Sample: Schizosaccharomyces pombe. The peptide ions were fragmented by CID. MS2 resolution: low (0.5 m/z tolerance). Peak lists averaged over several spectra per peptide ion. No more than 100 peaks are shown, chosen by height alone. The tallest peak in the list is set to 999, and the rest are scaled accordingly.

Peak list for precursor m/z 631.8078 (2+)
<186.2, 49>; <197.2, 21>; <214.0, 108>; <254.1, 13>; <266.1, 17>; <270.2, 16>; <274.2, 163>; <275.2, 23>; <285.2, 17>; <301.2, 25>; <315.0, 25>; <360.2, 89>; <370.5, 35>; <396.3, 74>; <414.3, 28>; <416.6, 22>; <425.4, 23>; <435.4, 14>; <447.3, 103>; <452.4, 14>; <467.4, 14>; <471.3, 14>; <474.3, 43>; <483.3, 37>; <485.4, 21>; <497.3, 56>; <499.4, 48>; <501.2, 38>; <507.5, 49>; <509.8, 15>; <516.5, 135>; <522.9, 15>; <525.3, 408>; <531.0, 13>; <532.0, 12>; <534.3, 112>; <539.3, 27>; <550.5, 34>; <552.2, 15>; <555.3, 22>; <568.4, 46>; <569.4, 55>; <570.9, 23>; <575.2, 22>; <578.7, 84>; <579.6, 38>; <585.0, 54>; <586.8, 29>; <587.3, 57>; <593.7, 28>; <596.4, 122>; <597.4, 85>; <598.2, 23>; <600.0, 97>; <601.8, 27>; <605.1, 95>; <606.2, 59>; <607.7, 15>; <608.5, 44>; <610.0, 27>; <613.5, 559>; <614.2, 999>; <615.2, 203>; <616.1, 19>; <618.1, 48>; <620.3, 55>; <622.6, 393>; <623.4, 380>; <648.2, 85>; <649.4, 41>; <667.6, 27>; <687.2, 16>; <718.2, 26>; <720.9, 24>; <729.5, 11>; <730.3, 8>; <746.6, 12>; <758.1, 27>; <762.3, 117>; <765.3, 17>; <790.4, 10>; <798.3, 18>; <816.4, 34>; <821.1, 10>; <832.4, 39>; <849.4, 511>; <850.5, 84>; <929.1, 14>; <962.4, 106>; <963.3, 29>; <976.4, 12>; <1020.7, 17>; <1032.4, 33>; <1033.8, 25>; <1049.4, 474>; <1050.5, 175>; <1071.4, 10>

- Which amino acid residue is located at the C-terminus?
  R = arginine.

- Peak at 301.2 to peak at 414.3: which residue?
  A residue mass of 113.1, that of leucine or isoleucine (L/I), matches the observed gap of 113.1.

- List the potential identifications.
  NVSLSNNSSGQR (very strong, 99%)

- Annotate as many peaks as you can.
  360.2 is y3; 447.3 is y4; 534.3 is y5; 648.2 is y6; 762.3 is y7; 849.4 is y8; 962.4 is y9; 1049.4 is y10; 525.3 is y10^2+; 214.0 is b2; 301.2 is b3; 414.3 is b4; 501.2 is b5; 816.4 is b8; 832.4 is y8-17; 1032.4 is y10-17; 396.3 is b4-18; 483.3 is b5-18; 186.2 is a2; 587.3 is a6; 622.6 is parent-18^2+; 850.5 is y8 13C; 963.3 is y9 13C; 1050.5 is y10 13C

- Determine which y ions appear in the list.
  y3, y4, y5, y6, y7, y8, y9 and y10.